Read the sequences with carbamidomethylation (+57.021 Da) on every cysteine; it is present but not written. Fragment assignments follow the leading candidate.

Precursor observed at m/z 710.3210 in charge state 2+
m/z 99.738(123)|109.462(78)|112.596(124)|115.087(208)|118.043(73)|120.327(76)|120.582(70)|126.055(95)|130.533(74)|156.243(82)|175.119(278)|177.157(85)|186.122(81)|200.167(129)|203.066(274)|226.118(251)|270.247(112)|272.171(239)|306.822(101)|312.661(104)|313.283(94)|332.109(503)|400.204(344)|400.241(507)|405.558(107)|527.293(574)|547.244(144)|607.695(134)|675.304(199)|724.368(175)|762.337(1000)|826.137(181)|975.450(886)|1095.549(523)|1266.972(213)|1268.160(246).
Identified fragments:
175.12,y1+ +R
547.24,y4+ +NEE
675.30,y5+ +Q
762.34,y6+ +S
975.45,y8+ +NV
203.07,b2+ +SD
332.11,b3+ +E
Interpretation: SDEINVSQNEER (prob. 0.99)
Mods: none
Chemical formula: C55H90N18O26
Calculated mass: 1418.6274 Da
Bonds covered: 7 of 11
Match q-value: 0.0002
Precursor neutral mass: 1418.627 Da
Order not shown by the fragments: S1-D2, N5-V6, N9-E11

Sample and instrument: Sampled organism(s): Schistosoma mansoni. Sample conditions: material: esophageal fragment of adult worm; time: adult, 45 days after mouse infection. Protease for the digest: trypsin. Spectra were acquired on Q Exactive HF.